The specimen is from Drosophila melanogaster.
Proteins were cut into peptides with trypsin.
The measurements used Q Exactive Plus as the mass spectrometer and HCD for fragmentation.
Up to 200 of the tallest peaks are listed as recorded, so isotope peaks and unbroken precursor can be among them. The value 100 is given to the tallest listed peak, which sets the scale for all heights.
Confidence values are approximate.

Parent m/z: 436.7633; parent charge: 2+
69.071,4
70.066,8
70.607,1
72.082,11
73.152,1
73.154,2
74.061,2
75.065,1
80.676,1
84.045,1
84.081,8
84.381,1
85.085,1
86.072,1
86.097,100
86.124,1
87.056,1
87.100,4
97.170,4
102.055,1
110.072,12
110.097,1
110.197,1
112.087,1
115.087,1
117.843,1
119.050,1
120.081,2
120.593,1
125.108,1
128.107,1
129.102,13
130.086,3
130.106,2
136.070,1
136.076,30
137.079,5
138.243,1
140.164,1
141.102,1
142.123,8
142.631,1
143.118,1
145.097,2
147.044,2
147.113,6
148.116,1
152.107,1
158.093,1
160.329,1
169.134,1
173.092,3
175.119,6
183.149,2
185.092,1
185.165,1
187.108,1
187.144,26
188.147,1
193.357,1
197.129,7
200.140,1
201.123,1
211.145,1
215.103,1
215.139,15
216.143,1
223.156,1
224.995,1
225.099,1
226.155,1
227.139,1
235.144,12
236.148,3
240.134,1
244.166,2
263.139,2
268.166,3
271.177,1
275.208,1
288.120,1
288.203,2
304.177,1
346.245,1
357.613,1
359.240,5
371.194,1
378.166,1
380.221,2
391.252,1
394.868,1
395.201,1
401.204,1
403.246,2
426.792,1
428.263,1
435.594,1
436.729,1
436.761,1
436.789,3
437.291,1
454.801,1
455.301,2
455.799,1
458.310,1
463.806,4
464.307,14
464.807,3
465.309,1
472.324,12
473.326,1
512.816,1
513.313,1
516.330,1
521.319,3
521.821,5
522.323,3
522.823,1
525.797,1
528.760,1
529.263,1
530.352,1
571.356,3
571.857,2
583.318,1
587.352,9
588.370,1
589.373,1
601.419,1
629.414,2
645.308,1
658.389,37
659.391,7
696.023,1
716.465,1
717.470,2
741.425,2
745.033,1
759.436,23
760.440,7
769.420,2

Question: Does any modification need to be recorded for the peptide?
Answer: Negative.

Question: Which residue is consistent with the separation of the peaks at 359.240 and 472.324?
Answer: Peak-to-peak difference 113.084; matches leucine or isoleucine (L/I), residue mass 113.084.

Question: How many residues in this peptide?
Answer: Number of residues: 8.

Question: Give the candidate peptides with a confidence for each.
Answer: ITADLALR
Match confidence: 0.99
Alternatives: none

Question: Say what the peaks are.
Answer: 175.119 is y1, 288.203 is y2, 359.240 is y3, 472.324 is y4, 587.352 is y5, 658.389 is y6, 759.436 is y7, 380.221 is y7(2+), 215.139 is b2, 401.204 is b4, 158.093 is y1-NH3, 271.177 is y2-NH3, 455.301 is y4-NH3, 741.425 is y7-H2O, 197.129 is b2-H2O, 268.166 is b3-H2O, 187.144 is a2, 436.761 is parent(2+), 145.097 is internal TA-CO, 173.092 is internal TA, 288.120 is internal TAD, 371.194 is internal ADLA, 74.061 is imm T, 86.097 is imm L/I, 112.087 is imm R-NH3, 87.100 is imm L/I M+1, 188.147 is a2 M+1, 216.143 is b2 M+1, 473.326 is y4 M+1, 659.391 is y6 M+1, 760.440 is y7 M+1
Further peaks fit a co-eluting peptide: YVDPLKEIAKK (3+), giving 147.113 is y1, 263.139 is b2, 275.208 is y2, 346.245 is y3, 378.166 is b3, 588.370 is y5, 716.465 is y6